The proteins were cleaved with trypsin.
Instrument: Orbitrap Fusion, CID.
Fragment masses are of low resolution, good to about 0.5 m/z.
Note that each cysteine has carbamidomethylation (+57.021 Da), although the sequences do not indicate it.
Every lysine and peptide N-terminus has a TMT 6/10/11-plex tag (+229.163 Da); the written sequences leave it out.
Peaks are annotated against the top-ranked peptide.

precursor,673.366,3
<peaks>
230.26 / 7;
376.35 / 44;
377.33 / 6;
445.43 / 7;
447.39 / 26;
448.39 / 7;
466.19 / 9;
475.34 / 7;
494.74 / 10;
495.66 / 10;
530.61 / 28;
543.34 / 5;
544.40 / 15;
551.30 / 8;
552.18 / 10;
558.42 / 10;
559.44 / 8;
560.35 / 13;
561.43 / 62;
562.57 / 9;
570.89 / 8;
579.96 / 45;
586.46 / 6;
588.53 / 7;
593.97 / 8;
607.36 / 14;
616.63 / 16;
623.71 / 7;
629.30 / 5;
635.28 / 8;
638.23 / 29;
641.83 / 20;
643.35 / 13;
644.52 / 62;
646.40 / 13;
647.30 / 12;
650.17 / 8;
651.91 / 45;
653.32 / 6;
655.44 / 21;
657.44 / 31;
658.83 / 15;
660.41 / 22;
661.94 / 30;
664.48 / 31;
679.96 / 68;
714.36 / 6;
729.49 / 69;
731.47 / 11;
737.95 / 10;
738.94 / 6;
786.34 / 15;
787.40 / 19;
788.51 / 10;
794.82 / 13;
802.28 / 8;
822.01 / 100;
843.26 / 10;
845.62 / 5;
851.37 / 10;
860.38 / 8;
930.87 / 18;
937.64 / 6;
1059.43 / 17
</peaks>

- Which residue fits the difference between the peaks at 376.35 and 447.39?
  The observed gap, 71.04, agrees with the residue mass of alanine (A), 71.04.

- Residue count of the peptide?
  It contains 14 residues.

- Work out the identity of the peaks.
  376.35: y1, 447.39: y2, 561.43: y3, 660.41: y4, 731.47: y5, 586.46: b3, 1059.43: b7, 530.61: b7++, 579.96: b8++, 644.52: b9++, 679.96: b10++, 729.49: b11++, 786.34: b12++, 822.01: b13++, 543.34: y3-H2O, 664.48: y10-H2O++, 655.44: b4-H2O, 570.89: b8-H2O++, 635.28: b9-H2O++, 558.42: a3, 544.40: y8++ or y3-NH3, 377.33: y1 isotope, 448.39: y2 isotope, 562.57: y3 isotope

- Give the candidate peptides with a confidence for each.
    LQDSEEQVEAVNAK | firm

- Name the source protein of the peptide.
  Myosin-3 (MYH3, P11055), residues 1398 to 1411.

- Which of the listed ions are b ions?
  b3, b7, b8, b9, b10, b11, b12 and b13.

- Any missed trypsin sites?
  No.

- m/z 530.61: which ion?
  m/z 530.61 = b7++; the first 7 residues (LQDSEEQ), charge 2+.